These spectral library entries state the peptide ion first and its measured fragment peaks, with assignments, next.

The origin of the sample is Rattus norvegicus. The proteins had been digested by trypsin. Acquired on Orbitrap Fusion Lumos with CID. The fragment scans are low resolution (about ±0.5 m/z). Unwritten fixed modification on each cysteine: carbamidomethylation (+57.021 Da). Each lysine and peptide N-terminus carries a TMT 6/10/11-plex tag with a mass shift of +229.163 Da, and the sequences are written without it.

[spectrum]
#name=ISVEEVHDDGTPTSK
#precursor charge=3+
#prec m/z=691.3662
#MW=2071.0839
peak | MZ | Int. | annotation
1 | 331.2 | 3 | y4 2+
2 | 463.3 | 5 | y2
3 | 489.3 | 3 | 
4 | 490.3 | 3 | 
5 | 498.3 | 4 | 
6 | 508.1 | 4 | 
7 | 512.4 | 17 | b7 2+
8 | 564.3 | 4 | y3
9 | 569.9 | 26 | b8 2+
10 | 584.9 | 6 | y9-H2O 2+
11 | 593.8 | 12 | y9 2+
12 | 625.3 | 4 | 
13 | 627.5 | 39 | b9 2+
14 | 634.4 | 9 | y10-H2O 2+
15 | 643.5 | 18 | y10 2+
16 | 655.8 | 21 | b10 2+
17 | 656.5 | 4 | 
18 | 658.4 | 6 | b4
19 | 660.4 | 5 | 
20 | 661.4 | 100 | y4
21 | 662.3 | 18 | y4 iso1
22 | 675.5 | 3 | 
23 | 676.7 | 6 | 
24 | 679.4 | 26 | 
25 | 683.4 | 5 | 
26 | 684.4 | 10 | 
27 | 685.4 | 31 | precursor-H2O 3+
28 | 697.4 | 36 | b11-H2O 2+
29 | 706.5 | 25 | b11 2+
30 | 762.4 | 5 | y5
31 | 787.4 | 31 | b5
32 | 788.4 | 7 | b5 iso1
33 | 801.5 | 3 | y6-H2O
34 | 819.5 | 10 | y6
35 | 886.5 | 31 | b6
36 | 887.4 | 8 | b6 iso1
37 | 934.5 | 8 | y7
38 | 957.7 | 4 | 
39 | 1031.5 | 3 | y8-H2O
40 | 1049.5 | 11 | y8
Assignment confidence: 99%